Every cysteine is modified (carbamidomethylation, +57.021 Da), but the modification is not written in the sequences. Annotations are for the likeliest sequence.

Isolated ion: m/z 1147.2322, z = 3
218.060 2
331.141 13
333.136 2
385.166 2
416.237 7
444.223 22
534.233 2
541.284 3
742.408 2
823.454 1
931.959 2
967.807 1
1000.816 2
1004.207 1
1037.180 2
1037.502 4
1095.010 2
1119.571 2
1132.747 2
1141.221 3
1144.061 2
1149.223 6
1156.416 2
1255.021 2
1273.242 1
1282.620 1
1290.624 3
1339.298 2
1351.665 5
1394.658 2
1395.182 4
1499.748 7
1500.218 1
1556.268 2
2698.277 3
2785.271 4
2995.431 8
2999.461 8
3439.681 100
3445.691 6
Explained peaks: b2 at 218.060 | b3 at 331.141 | b4 at 444.223 | y4 at 534.233 | b5 at 541.284 | y28+++ at 1037.180 | prec-H2O+++ at 1141.221
Best match: CGLLPISPEALSLGDVAYHDYHGILVDEEEK - toss-up
Observed mass: 3438.675 Da

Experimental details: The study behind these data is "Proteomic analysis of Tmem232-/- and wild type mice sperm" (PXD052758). The sample derives from Mus musculus. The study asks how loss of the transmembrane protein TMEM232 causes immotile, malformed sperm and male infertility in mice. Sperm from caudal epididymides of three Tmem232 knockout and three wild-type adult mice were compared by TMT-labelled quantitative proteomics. The sample: material: sperm from caudal epididymis; time: 8 weeks old; multiplexed genotypes: Tmem232 knockout and wild type. The peptides result from digestion with trypsin. Instrument for these spectra: timsTOF Pro. Multiply charged fragments may be listed at their singly charged m/z, since the data were charge-deconvoluted.